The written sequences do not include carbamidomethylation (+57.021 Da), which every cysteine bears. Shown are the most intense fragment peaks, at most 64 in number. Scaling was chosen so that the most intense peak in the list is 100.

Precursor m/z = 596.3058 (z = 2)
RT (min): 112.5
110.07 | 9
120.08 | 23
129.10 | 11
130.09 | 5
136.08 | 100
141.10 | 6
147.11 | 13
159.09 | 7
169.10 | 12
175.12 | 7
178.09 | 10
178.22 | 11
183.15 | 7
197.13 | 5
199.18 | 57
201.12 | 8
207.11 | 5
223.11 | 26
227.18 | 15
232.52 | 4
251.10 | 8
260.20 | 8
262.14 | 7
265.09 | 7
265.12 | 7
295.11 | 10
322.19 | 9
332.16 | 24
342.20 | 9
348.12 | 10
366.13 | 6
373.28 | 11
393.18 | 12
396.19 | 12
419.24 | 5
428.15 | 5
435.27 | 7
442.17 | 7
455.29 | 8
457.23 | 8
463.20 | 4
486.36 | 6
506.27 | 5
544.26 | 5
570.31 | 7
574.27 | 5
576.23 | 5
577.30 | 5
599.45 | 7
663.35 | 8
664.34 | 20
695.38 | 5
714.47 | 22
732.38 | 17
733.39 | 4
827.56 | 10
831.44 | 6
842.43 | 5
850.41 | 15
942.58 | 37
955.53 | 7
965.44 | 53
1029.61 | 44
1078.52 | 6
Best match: LIDWSALMDK
Probability: 99%
Not ruled out: none
Modifications: none | Molecular formula: C54H86N12O16S | Intensity explained: 29% | Backbone bonds with an ion: 9 of 9 | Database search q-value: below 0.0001 | Residues whose order the peaks leave open: none
Peak identities: 147.11 is y1 | 262.14 is y2 | 393.18 is y3 | 506.27 is y4 | 577.30 is y5 | 664.34 is y6 | 850.41 is y7 | 965.44 is y8 | 1078.52 is y9 | 227.18 is b2 | 342.20 is b3 | 129.10 is y1-H2O | 130.09 is y1-NH3 | 199.18 is a2 | 159.09 is immonium W
Further peaks fit a co-eluting peptide: YSDIDIILLK (2+), giving 251.10 is b2 | 260.20 is y2 | 366.13 is b3 | 373.28 is y3 | 486.36 is y4 | 599.45 is y5 | 714.47 is y6 | 827.56 is y7 | 942.58 is y8 | 1029.61 is y9

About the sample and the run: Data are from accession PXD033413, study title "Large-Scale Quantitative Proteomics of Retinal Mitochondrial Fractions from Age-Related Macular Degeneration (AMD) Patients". Source species: Homo sapiens. The peptides result from digestion with trypsin. Acquired on Orbitrap Fusion Lumos.